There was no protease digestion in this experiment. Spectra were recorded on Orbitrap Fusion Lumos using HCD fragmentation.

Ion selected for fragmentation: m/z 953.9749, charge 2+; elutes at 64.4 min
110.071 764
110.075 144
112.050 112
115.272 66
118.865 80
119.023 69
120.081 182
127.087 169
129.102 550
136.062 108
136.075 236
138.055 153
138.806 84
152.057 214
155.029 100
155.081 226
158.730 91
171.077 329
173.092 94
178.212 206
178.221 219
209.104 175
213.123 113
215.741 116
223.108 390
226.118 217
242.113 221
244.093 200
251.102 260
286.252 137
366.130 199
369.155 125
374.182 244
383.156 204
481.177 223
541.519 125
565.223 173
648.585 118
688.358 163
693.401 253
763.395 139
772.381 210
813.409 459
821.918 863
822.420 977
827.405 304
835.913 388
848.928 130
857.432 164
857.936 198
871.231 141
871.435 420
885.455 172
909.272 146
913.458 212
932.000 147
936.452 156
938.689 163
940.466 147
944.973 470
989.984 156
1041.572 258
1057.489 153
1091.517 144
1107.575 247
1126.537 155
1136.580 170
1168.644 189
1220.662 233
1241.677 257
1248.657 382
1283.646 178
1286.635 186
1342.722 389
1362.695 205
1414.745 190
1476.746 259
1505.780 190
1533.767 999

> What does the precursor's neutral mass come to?
From (m/z − 1.00728) × 2 we get 1905.935 Da.

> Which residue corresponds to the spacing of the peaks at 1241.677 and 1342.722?
Gap 101.045: threonine (T), residue mass 101.048.

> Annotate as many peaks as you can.
110.071: imm H
120.081: imm F
136.075: imm Y
223.108: a2
251.102: b2
366.130: b3
374.182: y3
565.223: b5
772.381: y7
827.405: b15-NH3++
835.913: b15++
871.435: b16++
885.455: y8
944.973: prec-H2O++
1220.662: a11
1241.677: y11
1248.657: b11
1342.722: y12
1362.695: b12
1476.746: b13
1533.767: b14

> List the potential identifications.
- SYDQATSLRILNNGHAF (99%)